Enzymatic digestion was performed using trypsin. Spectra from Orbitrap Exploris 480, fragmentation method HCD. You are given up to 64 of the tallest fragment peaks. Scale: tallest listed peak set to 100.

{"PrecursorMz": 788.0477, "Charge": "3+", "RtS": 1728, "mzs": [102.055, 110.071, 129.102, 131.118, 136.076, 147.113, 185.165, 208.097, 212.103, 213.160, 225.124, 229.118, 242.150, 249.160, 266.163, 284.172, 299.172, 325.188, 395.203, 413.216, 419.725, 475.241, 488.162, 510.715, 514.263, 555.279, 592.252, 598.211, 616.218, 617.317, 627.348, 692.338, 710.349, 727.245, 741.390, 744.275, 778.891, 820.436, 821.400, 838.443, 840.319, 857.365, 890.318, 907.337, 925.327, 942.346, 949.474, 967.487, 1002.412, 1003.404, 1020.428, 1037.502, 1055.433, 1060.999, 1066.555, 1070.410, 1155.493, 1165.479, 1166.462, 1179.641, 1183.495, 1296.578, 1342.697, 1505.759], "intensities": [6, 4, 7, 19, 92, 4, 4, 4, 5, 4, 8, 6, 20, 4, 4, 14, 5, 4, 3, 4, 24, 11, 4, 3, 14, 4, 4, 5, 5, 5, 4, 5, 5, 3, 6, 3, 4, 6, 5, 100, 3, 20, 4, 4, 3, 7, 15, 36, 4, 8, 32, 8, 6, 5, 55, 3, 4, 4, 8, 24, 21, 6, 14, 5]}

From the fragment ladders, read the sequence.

The precursor, m/z 788.0477 with charge state 3+, has neutral mass 2361.121 Da.

The y ions, taken from the C-terminus, build up from water plus a proton (19.018):
y1 147.113: +128.095 = K
y2 284.172: +137.059 = H
y3 413.216: +129.044 = E
y4 514.263: +101.047 = T
y5 627.348: +113.085 = L/I
y6 741.390: +114.042 = N
y7 838.443: +97.053 = P
y8 967.487: +129.044 = E
y9 1066.555: +99.068 = V
y10 1179.641: +113.086 = L/I
y11 1342.697: +163.056 = Y
y12 1505.759: +163.062 = Y
Delta (MH+ - last y): 856.37 = residues left unassigned

b fragments, read from the N-terminus, starting with one proton (1.007):
b2 242.150: +241.143 = a gap consistent with L/I + Q
b3 299.172: +57.022 = G
b? 857.365: +558.193 = residues left unassigned
b? 1020.428: +163.063 = Y
b? 1183.495: +163.067 = Y
b? 1296.578: +113.083 = L/I

Result: [gap 241.143]G[gap 558.193]YYLVEPNLTEHK, incomplete where a mass is shown. Each L may be isoleucine.

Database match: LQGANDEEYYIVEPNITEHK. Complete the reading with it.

The gap of 241.143 is LQ, calculated 241.143.
The gap of 558.193 is ANDEE, calculated 558.192.
Peptide mass: 2361.112 Da (calculated).

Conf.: confident
Assignments: y1 = 147.113; y2 = 284.172; y3 = 413.216; y4 = 514.263; y5 = 627.348; y6 = 741.390; y7 = 838.443; y7 2+ = 419.725; y8 = 967.487; y9 = 1066.555; y10 = 1179.641; y11 = 1342.697; y12 = 1505.759; y18 2+ = 1060.999; b2 = 242.150; b3 = 299.172; b8 = 857.365; b9 = 1020.428; b10 = 1183.495; b11 = 1296.578; y1-H2O = 129.102; y2-H2O = 266.163; y3-H2O = 395.203; y7-H2O = 820.436; y8-H2O = 949.474; y8-H2O 2+ = 475.241; b2-NH3 = 225.124; b9-H2O = 1002.412; b9-NH3 = 1003.404; b10-H2O = 1165.479; b10-NH3 = 1166.462; a10 = 1155.493; IV-CO internal = 185.165; PN internal = 212.103; IV internal = 213.160; VE internal = 229.118; PNI internal = 325.188; NDEE internal = 488.162; PNITE internal = 555.279; PNITEH internal = 692.338; imm(E) = 102.055; imm(H) = 110.071; imm(Y) = 136.076